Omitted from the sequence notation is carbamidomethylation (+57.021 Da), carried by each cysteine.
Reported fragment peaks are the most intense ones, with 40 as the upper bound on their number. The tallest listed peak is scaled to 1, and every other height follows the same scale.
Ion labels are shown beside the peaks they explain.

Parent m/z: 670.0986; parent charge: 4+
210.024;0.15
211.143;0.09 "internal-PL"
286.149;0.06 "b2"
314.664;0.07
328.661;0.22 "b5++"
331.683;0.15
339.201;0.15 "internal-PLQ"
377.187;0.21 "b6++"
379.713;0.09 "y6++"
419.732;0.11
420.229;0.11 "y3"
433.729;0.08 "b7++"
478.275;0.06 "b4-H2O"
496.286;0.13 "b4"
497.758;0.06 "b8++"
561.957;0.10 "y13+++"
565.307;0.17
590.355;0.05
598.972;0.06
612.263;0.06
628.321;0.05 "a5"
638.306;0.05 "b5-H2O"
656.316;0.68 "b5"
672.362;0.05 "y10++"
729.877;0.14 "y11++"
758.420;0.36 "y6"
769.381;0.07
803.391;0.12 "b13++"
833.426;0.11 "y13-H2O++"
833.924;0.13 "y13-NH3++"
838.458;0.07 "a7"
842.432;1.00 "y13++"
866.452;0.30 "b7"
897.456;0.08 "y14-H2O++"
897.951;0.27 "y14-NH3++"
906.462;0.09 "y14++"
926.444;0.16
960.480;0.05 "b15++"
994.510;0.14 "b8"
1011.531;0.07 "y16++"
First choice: ERPLCPLQPQN[Deamidated]RDWKPLQCLK
Assignment confidence: 0.95
Runners-up: none
Modified residues: deamidation on N11
Formula: C117H189N35O33S2
Precursor error: +0.9 ppm
Precursor neutral mass: 2676.365 Da
Residues the ladder does not order: E1-R2, P3-L4, P9-Q10, R12-D13, W14-K15, P16-Q18, C19-K21

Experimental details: Species in the dataset: Homo sapiens and Mus musculus. Digest: trypsin. The experiment used Q Exactive as its mass spectrometer.